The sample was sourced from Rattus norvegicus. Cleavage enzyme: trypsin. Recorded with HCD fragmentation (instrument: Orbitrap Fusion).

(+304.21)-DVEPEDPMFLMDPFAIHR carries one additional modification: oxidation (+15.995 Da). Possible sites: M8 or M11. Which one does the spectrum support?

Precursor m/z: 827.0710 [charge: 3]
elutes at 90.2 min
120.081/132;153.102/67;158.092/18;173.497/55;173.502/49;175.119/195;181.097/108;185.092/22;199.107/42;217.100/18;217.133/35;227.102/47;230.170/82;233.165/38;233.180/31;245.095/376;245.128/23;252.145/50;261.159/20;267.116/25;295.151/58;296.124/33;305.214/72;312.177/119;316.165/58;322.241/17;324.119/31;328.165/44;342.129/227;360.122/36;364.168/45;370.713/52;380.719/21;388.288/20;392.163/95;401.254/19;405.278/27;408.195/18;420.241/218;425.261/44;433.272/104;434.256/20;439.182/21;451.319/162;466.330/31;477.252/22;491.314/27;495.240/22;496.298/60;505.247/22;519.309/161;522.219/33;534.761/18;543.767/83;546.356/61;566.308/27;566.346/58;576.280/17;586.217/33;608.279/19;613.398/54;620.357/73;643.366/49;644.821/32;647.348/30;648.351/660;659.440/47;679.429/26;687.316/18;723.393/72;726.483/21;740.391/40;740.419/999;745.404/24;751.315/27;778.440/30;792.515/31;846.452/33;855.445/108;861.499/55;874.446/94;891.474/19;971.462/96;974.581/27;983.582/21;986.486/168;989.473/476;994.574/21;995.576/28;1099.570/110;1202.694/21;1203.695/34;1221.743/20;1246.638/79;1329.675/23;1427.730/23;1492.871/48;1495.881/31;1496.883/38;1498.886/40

The location is M8: (+304.21)-DVEPEDPM(+15.99)FLMDPFAIHR. Localization to M8 is in line with y8 at 986.486, y9 at 1099.570 and y10 at 1246.638; localization to M11 is not.

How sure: confident, 99%
Assigned peaks:
y1 175.119
y2 312.177
y3 425.261
y4 496.298
y5 643.366
y6 740.419
y6++ 370.713
y7 855.445
y8 986.486
y9 1099.570
y10 1246.638
b1 420.241
b2 519.309
b3 648.351
b4 745.404
b5 874.446
b6 989.473
y1-NH3 158.092
y2-NH3 295.151
y6-NH3 723.393
y11-CH4SO 1329.675
b6-H2O 971.462
a2 491.314
a3 620.357
a5 846.452
internal EP-CO 199.107
internal PM(+15.99)-CO 217.100
internal PF-CO 217.133
internal EP 227.102
internal FL-CO 233.165
internal PM(+15.99) 245.095
internal PF 245.128
internal FL 261.159
internal PFA 316.165
internal PED-H2O 324.119
internal PED 342.129
internal DPM(+15.99) 360.122
internal PM(+15.99)F 392.163
internal M(+15.99)FL 408.195
internal PEDP 439.182
internal PM(+15.99)FL 505.247
internal PFAIH 566.308
internal PEDPM(+15.99) 586.217
internal PM(+15.99)FLMD 751.315
F immonium 120.081
tag ion 305.214
Probable second peptide in the scan: (+304.21)-QLLSDLIDK(+304.21), 2+, precursor 827.01. Ions: y1 451.319, b2 546.356, y2 566.346, b3 659.440, y3 679.429, y4 792.515, b5 861.499, b6 974.581, y6 994.574, b8 1202.694